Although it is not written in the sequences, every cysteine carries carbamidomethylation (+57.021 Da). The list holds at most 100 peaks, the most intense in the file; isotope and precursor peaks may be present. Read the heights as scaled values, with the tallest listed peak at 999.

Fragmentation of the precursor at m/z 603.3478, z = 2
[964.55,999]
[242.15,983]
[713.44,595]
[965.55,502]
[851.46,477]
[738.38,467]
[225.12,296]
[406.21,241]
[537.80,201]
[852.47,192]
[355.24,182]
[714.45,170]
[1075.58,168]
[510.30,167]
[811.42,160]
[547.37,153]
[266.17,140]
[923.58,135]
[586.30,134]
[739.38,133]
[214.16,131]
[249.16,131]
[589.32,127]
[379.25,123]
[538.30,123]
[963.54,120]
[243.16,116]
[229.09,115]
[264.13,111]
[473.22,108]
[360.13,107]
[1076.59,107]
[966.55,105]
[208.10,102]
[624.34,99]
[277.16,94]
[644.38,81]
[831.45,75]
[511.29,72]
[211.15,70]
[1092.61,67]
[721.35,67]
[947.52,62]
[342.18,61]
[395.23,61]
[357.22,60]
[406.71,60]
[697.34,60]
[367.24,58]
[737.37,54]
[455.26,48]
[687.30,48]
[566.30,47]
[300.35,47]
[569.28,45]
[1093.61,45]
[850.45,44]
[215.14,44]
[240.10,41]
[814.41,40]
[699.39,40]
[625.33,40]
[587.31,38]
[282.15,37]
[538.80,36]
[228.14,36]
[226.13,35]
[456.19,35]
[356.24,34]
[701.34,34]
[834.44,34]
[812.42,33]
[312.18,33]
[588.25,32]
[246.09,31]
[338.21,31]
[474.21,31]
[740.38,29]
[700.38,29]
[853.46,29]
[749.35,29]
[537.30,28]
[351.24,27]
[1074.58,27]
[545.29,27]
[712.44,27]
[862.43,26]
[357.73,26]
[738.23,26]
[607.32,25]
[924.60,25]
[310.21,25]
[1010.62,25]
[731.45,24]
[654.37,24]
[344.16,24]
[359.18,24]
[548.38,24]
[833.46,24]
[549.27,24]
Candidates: {"IQLINNMLDK[+4.0251]": 0.99}
Calculated mass: 1204.6788 Da
Matched intensity: 61%
Backbone bonds with an ion: 7 of 9
Protein: Phosphoglycerate kinase 1 (PGK1, P00558)
Precursor neutral mass: 1204.681 Da
Order not shown by the fragments: N6-M7, D9-K10
Peak labels: 266.17 [y2], 379.25 [y3], 624.34 [y5], 738.38 [y6], 851.46 [y7], 964.55 [y8], 1092.61 [y9], 242.15 [b2], 355.24 [b3], 721.35 [y6-17], 833.46 [y7-18], 834.44 [y7-17], 947.52 [y8-17], 1075.58 [y9-17], 537.80 [y9-18^2], 225.12 [b2-17], 338.21 [b3-17], 214.16 [a2], 228.14 [int(IN)], 229.09 [int(NN)], 246.09 [int(NM)], 342.18 [int(INN)], 359.18 [int(NML)], 360.13 [int(NNM)], 455.26 [int(LINN)], 473.22 [int(INNM)], 226.13 [b2-17 M+1], 243.16 [b2 M+1], 356.24 [b3 M+1], 538.30 [y9-18^2 M+1], 538.80 [y9-18^2 M+2], 625.33 [y5 M+1], 739.38 [y6 M+1], 740.38 [y6 M+2], 852.47 [y7 M+1], 965.55 [y8 M+1], 966.55 [y8 M+2], 1076.59 [y9-17 M+1], 1093.61 [y9 M+1]

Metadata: The sample is from Homo sapiens. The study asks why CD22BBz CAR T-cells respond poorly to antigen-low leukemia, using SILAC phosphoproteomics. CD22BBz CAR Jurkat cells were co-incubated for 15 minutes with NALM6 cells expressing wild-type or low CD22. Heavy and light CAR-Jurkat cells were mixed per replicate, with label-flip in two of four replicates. Experimental condition: strain: Jurkat (CD22BBz CAR clone) co-incubated with NALM6; material: cells; time: 15 min co-incubation; extract: phosphopeptides (TiO2 and Fe-NTA enrichment); fraction: high pH fraction 11. Cleavage enzyme: trypsin. Mass spectrometer: Q Exactive HF-X. Fragmentation method: HCD.